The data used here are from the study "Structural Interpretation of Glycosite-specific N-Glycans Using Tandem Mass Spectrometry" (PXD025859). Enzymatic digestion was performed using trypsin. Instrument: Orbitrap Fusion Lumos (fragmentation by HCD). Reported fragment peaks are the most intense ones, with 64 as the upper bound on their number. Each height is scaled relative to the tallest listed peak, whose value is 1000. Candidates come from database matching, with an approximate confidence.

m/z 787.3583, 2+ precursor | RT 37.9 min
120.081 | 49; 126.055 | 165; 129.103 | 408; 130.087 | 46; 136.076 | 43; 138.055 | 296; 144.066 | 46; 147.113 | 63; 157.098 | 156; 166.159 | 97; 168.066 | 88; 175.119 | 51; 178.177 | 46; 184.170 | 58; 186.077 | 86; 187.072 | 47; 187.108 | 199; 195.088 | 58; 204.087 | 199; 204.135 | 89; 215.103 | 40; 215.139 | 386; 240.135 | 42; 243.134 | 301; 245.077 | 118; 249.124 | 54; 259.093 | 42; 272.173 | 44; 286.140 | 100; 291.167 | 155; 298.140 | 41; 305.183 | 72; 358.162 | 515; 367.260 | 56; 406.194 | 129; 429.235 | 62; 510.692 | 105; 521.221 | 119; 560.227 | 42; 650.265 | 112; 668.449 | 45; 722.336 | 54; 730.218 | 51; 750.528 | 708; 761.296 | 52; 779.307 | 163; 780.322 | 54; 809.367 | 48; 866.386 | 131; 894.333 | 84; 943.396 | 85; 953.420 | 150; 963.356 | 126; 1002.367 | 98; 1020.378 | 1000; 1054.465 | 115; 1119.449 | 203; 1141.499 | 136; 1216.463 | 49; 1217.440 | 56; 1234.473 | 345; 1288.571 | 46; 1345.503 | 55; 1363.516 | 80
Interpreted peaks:
- y1, 147.11
- y2, 204.14
- y3, 305.18
- y7, 722.34
- y8, 809.37
- y9, 866.39
- y10, 953.42
- y11, 1054.47
- y12, 1141.50
- y13, 1288.57
- b2, 157.10
- b3, 286.14
- y1-NH3, 130.09
- y2-NH3, 187.11
- a2, 129.10
- immonium F, 120.08
Shortlist:
1) GVEFSTSGSSNTDTGK (secure, 99%)
Chemical formula: C63H100N18O29
Theoretical neutral mass: 1572.6904 Da
Mass error: +7.4 ppm
Matched intensity: 21%
Precursor neutral mass: 1572.702 Da
Peptide ends: one end was not made by the enzyme